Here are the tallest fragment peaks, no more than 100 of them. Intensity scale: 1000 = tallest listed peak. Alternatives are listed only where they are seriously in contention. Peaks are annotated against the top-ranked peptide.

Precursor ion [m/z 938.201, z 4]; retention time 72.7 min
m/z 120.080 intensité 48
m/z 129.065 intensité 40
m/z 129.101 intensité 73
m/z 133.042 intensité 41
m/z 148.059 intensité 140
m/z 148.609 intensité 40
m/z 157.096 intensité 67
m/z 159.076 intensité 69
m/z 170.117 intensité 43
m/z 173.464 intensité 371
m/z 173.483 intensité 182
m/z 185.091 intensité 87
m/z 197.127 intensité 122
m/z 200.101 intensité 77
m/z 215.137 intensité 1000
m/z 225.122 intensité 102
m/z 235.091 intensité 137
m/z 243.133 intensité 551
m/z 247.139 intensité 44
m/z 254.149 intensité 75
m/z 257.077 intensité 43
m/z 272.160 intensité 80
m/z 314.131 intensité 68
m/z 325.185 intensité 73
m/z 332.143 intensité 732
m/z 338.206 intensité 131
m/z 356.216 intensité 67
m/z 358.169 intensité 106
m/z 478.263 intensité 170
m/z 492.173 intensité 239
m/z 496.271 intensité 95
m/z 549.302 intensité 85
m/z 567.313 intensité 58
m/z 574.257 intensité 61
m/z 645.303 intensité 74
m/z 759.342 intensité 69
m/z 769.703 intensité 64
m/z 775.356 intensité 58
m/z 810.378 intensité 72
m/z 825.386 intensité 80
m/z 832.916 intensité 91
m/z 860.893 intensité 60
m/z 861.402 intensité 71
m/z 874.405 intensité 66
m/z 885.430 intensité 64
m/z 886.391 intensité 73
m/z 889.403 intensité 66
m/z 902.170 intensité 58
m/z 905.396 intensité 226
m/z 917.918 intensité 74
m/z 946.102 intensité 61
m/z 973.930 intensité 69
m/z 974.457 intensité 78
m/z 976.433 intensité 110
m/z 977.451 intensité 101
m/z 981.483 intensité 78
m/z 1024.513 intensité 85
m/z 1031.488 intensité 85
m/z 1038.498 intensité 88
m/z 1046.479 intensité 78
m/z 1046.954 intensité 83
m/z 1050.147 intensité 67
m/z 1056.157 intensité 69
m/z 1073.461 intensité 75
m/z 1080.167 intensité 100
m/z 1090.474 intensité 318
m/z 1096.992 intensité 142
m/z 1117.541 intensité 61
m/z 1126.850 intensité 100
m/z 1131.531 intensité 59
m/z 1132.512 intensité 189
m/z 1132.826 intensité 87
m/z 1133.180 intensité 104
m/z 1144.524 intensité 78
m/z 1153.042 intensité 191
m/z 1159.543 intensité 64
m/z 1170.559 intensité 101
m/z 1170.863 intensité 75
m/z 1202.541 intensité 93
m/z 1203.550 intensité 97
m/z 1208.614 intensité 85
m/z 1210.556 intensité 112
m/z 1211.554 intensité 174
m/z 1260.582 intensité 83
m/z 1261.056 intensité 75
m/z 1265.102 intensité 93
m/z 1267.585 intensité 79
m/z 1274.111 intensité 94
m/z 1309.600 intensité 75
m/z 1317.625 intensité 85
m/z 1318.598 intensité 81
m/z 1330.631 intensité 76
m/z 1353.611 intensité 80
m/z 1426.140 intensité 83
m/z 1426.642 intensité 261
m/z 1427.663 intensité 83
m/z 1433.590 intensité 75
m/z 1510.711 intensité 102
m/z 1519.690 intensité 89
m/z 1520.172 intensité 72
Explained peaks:
y1 +E: 148.06
y2 +S: 235.09
y3 +P: 332.14
y4 +C[Carbamidomethyl]: 492.17
y8: 905.40
y9 +A: 976.43
y10 +N: 1090.47
y11 +I: 1203.55
y12 +D: 1318.60
y19++: 1046.48
y21++ +GR: 1153.04
y22++ +D: 1210.56
y24++ +TI: 1317.63
y26++ +GC[Carbamidomethyl]: 1426.14
b2 +EI: 243.13
b3 +L: 356.22
b24++: 1274.11
b25++ +I: 1330.63
y3-H2O: 314.13
y10-NH3: 1073.46
y21-NH3++: 1144.52
b2-H2O: 225.12
b3-H2O: 338.21
b5-H2O: 496.27
b6-H2O: 567.31
b14-H2O: 1427.66
b24-H2O++: 1265.10
a2: 215.14
internal-AG: 129.07
internal-VG-CO: 129.10
internal-VG: 157.10
internal-GT: 159.08
internal-PS: 185.09
internal-AQ: 200.10
internal-LGT-H2O: 254.15
internal-LGT: 272.16
internal-GTAQ: 358.17
imm C(cam): 133.04
y26++ isotope: 1426.64
Best match: EILGTAQSVGC[Carbamidomethyl]TIDGRPPHDVIDDINAGKVEC[Carbamidomethyl]PSE [0.90]
PTMs: carbamidomethylation on C11 and carbamidomethylation on C32
Elemental formula: C156H253N45O58S2
Calculated monoisotopic mass: 3748.7673 Da
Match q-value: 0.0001
Observed mass: 3748.775 Da
Order not shown by the fragments: E1-I2, G4-V9, G10-C11, T12-I13, G15-R16, P17-D23, G28-E31

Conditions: Material from Labeo rohita was analysed. Protein cleavage by trypsin. MS instrument: Orbitrap Fusion | fragmentation: HCD.